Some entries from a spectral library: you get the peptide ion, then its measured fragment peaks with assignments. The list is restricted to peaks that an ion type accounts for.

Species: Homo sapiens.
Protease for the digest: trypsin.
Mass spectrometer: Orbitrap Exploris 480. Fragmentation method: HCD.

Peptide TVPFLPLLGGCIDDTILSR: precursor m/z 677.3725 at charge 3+
120.081 57 imm. F
173.129 100 a2
175.121 38 y1
183.149 25 internal-LP-CO
201.123 39 b2
211.144 27 internal-LP
228.135 22 internal-LGG
245.128 55 y2-NH3
262.152 22 y2
341.219 16 internal-LLGG
358.212 35 y3-NH3
375.237 24 y3
488.320 20 y4
568.348 32 internal-PFLPL
589.365 28 y5
681.432 16 internal-PFLPLL
688.373 59 y13++
704.397 34 y6
819.419 83 y7
932.497 22 y8
1149.555 54 y11
1262.650 17 y12
1472.773 24 y14
Confidence: 0.99